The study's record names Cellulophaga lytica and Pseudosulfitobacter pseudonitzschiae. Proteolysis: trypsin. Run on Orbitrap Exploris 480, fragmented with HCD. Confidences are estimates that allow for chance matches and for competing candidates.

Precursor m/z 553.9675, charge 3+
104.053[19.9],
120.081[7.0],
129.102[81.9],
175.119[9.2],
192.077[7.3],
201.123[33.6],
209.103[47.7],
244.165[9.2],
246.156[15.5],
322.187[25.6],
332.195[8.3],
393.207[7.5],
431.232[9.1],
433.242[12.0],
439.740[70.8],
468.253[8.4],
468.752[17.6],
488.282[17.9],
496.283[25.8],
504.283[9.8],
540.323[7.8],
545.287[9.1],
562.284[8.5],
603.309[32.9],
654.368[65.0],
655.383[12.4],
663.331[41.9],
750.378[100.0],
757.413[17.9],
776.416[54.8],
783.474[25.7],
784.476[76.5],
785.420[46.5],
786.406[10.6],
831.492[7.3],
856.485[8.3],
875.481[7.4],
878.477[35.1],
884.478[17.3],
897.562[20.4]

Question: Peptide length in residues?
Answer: It contains 17 residues.

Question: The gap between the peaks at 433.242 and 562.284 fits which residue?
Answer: It works out to 129.042, which fits glutamate (E) (residue mass 129.043).

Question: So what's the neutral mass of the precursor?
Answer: Take the m/z, subtract 1.00728, multiply what remains by 3, and you get 1658.881 Da.

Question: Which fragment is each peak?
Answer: imm. M = 104.05, y1-H2O = 129.10, y4 = 332.20, b8(2+) = 393.21, y5 = 433.24, b6 = 540.32, y6 = 562.28, b7 = 654.37, y7 = 663.33, a8 = 757.41, y8 = 776.42, b8 = 785.42, a9 = 856.49, y9 = 875.48, b9 = 884.48

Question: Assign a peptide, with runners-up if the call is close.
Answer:
#1 GRAAALNMVITETGAGK (99%)

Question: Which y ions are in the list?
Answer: y4, y5, y6, y7, y8 and y9.

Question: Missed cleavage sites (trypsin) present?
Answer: The enzyme failed to cut after R2, giving a count of 1.

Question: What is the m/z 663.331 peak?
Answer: Identity of m/z 663.331: y7 - the last 7 residues (TETGAGK), charge 1+.

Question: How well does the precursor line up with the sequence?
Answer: m/z (calc) = 553.9664; error = +2.0 ppm.